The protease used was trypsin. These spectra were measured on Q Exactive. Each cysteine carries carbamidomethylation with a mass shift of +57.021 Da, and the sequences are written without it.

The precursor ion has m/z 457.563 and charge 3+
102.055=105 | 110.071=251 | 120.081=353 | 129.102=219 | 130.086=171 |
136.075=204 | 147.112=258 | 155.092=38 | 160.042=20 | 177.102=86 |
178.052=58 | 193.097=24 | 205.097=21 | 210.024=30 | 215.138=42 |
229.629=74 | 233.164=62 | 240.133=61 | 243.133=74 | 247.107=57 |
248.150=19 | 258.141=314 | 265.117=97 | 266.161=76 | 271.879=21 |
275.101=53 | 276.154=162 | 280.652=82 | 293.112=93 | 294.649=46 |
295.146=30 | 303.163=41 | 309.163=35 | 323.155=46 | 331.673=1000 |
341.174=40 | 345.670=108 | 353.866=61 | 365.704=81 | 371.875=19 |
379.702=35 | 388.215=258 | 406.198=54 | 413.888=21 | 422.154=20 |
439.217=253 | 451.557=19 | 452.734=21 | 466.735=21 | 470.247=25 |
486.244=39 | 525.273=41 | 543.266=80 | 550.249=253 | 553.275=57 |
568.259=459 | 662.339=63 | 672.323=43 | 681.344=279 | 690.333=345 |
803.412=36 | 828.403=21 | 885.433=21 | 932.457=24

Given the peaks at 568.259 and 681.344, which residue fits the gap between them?
Measured gap 113.085 versus residue mass 113.084: a match to leucine or isoleucine (L/I).

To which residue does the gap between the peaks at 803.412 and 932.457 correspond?
The spacing comes out at 129.045. That corresponds to glutamate (E), residue mass 129.043.

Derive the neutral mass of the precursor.
1369.667 Da, obtained as 3 × (m/z − 1.00728).

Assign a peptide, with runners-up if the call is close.
1. HKGYGFIEYEK [very high, 99%]

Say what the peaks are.
y1 at 147.112, y2 at 276.154, y3 at 439.217, y4 at 568.259, y5 at 681.344, y5²⁺ at 341.174, y6 at 828.403, y7 at 885.433, b2 at 266.161, b4 at 486.244, b5 at 543.266, b6 at 690.333, b6²⁺ at 345.670, b7 at 803.412, b8 at 932.457, b8²⁺ at 466.735, y1-H2O at 129.102, y1-NH3 at 130.086, y2-H2O at 258.141, y4-H2O at 550.249, y6-NH3²⁺ at 406.198, b2-H2O at 248.150, b6-H2O at 672.323, a6 at 662.339, prec-H2O³⁺ at 451.557, GF-CO internal at 177.102, GF internal at 205.097, IE-CO internal at 215.138, IE internal at 243.133, EY-CO internal at 265.117, EY-H2O internal at 275.101, EY internal at 293.112, EYE internal at 422.154, imm(E) at 102.055, imm(H) at 110.071, imm(F) at 120.081, imm(Y) at 136.075

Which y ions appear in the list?
y1, y2, y3, y4, y5, y6 and y7.

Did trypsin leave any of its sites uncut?
Total missed: 1 (after K2).

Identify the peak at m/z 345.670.
m/z: 345.670 | Ion: b6²⁺ | Description: the first 6 residues (HKGYGF), charge 2+

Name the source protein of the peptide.
Poly(U)-binding-splicing factor PUF60 (PUF60, Q9UHX1, Homo sapiens), residues 266 to 276; it is shared, with other genes numbering 1.